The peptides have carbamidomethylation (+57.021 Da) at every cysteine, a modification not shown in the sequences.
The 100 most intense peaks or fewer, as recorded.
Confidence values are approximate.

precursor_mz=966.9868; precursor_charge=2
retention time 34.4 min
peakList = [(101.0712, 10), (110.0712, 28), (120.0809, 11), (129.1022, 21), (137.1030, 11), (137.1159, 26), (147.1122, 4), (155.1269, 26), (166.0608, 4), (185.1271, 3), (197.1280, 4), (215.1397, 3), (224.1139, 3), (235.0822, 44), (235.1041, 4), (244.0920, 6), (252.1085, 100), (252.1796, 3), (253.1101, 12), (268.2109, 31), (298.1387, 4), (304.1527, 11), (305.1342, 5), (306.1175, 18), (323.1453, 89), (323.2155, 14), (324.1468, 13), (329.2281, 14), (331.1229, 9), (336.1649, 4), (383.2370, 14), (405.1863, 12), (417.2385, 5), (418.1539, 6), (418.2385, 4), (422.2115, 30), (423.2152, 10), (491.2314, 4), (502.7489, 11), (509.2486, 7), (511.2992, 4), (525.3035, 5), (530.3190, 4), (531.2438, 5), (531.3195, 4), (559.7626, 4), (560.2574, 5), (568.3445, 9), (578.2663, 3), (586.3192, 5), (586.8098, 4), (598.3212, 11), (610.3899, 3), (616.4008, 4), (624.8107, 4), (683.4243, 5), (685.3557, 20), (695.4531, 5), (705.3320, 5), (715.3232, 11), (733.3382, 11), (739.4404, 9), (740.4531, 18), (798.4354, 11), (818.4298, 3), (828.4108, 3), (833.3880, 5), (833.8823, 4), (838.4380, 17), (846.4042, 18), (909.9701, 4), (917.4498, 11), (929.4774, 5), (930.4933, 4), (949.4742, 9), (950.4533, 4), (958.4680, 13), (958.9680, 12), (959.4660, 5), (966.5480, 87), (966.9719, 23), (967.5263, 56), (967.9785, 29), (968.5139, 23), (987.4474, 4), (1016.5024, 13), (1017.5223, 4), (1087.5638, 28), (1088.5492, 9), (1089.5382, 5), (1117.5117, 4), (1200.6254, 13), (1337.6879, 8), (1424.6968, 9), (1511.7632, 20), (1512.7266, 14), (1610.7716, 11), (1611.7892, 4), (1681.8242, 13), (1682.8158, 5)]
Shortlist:
#1 NHAVSSHIASMLSSQDLK(+8) [0.99]
Modifications: a heavy SILAC label on K18 | Calculated monoisotopic mass: 1931.9615 Da | Precursor mass error: -1.2 ppm | Share of listed intensity explained: 59% | Bonds covered: 17 of 17 | Protein match: E3 ubiquitin-protein ligase TRIP12 (TRIP12, Q14669) | Organism: Homo sapiens | Precursor neutral mass: 1931.959 Da
Ions assigned: {"101.0712": "immonium Q", "110.0712": "immonium H", "137.1159": "y1-H2O", "155.1269": "y1", "185.1271": "int. IA", "224.1139": "a2", "235.0822": "b2-NH3", "244.0920": "int. QD", "252.1085": "b2", "253.1101": "b2 isotope", "268.2109": "y2", "305.1342": "b3-H2O", "306.1175": "b3-NH3", "323.1453": "b3", "324.1468": "b3 isotope", "331.1229": "int. SQD", "383.2370": "y3", "405.1863": "b4-NH3", "418.1539": "int. SSQD", "422.2115": "b4", "423.2152": "b4 isotope", "491.2314": "b5-H2O", "502.7489": "b10++", "509.2486": "b5", "511.2992": "y4", "559.7626": "b11-NH3++", "578.2663": "b6-H2O", "598.3212": "y5", "624.8107": "b12++", "685.3557": "y6", "715.3232": "b7-H2O", "733.3382": "b7", "798.4354": "y7", "818.4298": "a8", "828.4108": "b8-H2O", "833.3880": "b16++", "833.8823": "b16++ isotope", "846.4042": "b8", "909.9701": "y17++", "917.4498": "b9", "929.4774": "y8", "958.4680": "p-NH3++", "958.9680": "p-NH3++ isotope", "959.4660": "p-NH3++ 2nd isotope", "987.4474": "b10-NH3", "1016.5024": "y9", "1087.5638": "y10", "1117.5117": "b11-H2O", "1200.6254": "y11", "1337.6879": "y12", "1511.7632": "y14"}

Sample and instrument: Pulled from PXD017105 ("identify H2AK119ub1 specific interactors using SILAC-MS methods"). The biological material was derived from Homo sapiens. Protein cleavage by trypsin. Note that the data were acquired on Q Exactive with HCD fragmentation.